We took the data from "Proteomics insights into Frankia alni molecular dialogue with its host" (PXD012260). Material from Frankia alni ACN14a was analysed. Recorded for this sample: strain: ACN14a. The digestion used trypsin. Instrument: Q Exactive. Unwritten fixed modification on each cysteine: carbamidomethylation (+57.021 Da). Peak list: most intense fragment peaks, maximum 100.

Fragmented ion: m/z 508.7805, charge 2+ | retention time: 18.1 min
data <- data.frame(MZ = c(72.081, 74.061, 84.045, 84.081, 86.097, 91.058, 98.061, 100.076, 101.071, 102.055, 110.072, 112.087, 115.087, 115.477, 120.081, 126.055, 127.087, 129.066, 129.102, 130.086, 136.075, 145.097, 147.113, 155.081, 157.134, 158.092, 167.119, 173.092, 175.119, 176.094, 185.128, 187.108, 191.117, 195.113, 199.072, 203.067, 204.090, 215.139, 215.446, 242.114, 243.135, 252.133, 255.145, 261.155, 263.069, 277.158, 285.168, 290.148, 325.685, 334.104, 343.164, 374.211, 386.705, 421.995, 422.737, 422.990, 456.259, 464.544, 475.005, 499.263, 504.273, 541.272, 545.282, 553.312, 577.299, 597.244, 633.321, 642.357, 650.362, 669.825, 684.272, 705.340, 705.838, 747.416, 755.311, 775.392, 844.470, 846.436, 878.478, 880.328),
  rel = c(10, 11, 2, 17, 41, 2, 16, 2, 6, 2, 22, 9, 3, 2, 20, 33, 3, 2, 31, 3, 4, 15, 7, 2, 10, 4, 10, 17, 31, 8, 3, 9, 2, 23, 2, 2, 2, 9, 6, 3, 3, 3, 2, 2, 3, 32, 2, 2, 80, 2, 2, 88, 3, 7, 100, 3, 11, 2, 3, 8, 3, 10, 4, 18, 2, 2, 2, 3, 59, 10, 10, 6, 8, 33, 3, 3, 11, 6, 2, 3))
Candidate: ATPPPPPSPR
Certainty: 99%
Mass error: +1.3 ppm | Matched intensity: 58% | Backbone bonds with an ion: 6 of 9 | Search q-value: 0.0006 | Source protein: ATP-binding protein (Partial match) (FRAAL0035, Q0RUM1) | Protein's organism: Frankia alni | Neutral mass: 1015.546 Da
Peak identities:
* 422.737 = y8²⁺
* 374.211 = y7²⁺
* 325.685 = y6²⁺
* 650.362 = y6
* 747.416 = y7
* 277.158 = y5²⁺
* 175.119 = y1
* 195.113 = PP internal
* 553.312 = y5
* 173.092 = b2
* 145.097 = a2
* 456.259 = y4
* 74.061 = imm T
* 844.470 = y8
* 167.119 = PP-CO internal
* 112.087 = imm R-NH3
* 158.092 = y1-NH3
* 252.133 = b3-H2O
* 155.081 = b2-H2O
* 255.145 = y2-NH3